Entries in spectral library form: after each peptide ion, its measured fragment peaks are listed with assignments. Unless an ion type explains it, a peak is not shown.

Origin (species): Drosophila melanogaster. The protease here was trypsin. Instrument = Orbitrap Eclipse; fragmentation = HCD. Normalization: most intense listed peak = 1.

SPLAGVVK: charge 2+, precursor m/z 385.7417
86.096 : 0.831 immonium L/I
129.102 : 0.916 y1-H2O
130.086 : 0.371 y1-NH3
147.113 : 0.687 y1
157.097 : 0.984 a2
185.092 : 0.468 b2
228.134 : 0.393 internal AGV
246.181 : 0.553 y2
341.218 : 0.253 internal LAGV
342.225 : 0.710 y7^2
402.271 : 0.261 y4
473.308 : 1.000 y5
586.391 : 0.882 y6
Confidence: 99%